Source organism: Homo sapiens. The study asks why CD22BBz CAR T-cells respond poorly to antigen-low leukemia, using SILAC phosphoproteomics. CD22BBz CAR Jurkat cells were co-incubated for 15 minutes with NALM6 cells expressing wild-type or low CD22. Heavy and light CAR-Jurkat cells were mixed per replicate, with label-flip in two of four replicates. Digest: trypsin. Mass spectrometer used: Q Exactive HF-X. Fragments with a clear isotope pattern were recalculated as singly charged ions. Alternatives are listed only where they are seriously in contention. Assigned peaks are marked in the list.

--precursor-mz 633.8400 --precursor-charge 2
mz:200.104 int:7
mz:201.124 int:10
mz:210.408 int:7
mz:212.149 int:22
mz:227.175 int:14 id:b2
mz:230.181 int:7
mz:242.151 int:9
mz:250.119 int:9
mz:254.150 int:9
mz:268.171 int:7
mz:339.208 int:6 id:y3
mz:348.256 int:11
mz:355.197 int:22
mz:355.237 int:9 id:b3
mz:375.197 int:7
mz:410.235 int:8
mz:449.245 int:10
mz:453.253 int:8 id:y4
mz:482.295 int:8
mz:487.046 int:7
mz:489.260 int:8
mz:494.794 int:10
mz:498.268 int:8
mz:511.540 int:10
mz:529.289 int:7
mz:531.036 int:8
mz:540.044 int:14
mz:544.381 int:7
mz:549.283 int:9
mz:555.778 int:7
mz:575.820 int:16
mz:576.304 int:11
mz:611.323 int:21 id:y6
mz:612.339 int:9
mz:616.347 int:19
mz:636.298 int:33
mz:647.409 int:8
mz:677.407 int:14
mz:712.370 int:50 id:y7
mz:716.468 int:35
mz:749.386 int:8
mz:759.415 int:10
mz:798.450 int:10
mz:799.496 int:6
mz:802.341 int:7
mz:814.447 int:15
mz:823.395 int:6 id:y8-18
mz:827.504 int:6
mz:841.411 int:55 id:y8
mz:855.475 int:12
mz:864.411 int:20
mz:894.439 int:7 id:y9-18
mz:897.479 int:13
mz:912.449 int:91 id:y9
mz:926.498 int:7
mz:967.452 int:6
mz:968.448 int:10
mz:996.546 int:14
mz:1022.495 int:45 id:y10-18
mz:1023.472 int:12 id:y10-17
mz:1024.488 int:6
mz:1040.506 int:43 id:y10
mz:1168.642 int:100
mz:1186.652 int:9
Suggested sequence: LLQAETASNSAR[+6.0201] (99%)
Elemental formula: C45[13C]6H89N17O20
Monoisotopic mass: 1265.6671 Da
Intensity explained: 36%
Taxon: Homo sapiens